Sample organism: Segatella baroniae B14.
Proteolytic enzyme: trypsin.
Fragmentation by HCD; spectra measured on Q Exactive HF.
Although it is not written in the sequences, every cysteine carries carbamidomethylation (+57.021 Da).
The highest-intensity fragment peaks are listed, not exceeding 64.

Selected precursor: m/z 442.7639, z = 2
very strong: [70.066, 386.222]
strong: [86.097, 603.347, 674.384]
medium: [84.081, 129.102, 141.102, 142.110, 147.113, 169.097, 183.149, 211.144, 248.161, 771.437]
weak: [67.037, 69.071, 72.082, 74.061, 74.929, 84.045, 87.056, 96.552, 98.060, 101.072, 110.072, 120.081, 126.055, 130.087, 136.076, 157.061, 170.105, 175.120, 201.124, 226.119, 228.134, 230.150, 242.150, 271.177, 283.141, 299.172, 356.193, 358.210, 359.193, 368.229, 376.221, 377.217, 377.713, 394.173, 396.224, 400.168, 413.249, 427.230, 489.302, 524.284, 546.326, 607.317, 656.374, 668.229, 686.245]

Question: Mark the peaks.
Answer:
y1	147.11
y2	248.16
y3	376.22
y4	489.30
y5	546.33
y6	603.35
y7	674.38
y8	771.44
y8²⁺	386.22
b2	211.14
b5	396.22
y1-H2O	129.10
y1-NH3	130.09
y2-H2O	230.15
y3-H2O	358.21
y3-NH3	359.19
y7-H2O	656.37
y8-H2O²⁺	377.22
a2	183.15
a5	368.23
internal-PA-CO	141.10
internal-PA	169.10
internal-PAG	226.12
internal-GGL	228.13
internal-LQ	242.15
internal-PAGG	283.14
internal-GLQ	299.17
internal-GGLQ	356.19
internal-PAGGLQ	524.28
Imm-P	70.07
Imm-T	74.06
Imm-Q-NH3	84.05
Imm-K-NH3	84.08
Imm-L/I	86.10
Imm-Q	101.07

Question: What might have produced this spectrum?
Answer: IPAGGLQTK - secure